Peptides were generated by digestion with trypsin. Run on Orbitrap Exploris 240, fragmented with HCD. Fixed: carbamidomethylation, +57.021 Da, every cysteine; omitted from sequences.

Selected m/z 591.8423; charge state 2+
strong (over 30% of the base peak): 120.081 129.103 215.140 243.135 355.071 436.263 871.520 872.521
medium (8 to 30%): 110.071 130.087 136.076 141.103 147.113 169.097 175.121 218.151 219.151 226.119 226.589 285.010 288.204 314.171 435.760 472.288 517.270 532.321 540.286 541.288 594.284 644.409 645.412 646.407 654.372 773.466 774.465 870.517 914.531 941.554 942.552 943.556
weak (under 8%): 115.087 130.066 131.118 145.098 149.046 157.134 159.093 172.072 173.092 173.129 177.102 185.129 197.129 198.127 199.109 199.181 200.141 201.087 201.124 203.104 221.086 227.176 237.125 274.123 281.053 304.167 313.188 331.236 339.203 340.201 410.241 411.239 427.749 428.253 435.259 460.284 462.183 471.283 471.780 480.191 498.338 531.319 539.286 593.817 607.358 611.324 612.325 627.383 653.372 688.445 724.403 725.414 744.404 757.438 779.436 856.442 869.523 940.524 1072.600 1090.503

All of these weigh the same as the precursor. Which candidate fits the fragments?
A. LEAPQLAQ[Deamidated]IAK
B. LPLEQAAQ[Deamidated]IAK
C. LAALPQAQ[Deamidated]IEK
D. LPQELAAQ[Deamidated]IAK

Candidate A, LEAPQLAQ[Deamidated]IAK. b and y ions matched: 11 for A, 5 for B, 2 for C and 6 for D.

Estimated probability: 99%
Ions assigned: 147.113: y1; 218.151: y2; 331.236: y3; 460.284: y4; 531.319: y5; 644.409: y6; 869.523: y8; 435.259: y8(2+); 243.135: b2; 314.171: b3; 539.286: b5; 129.103: y1-H2O; 130.087: y1-NH3; 200.141: y2-H2O; 201.124: y2-NH3; 627.383: y6-NH3; 215.140: a2; 313.188: internal-QLA; 339.203: internal-PQL; 410.241: internal-APQL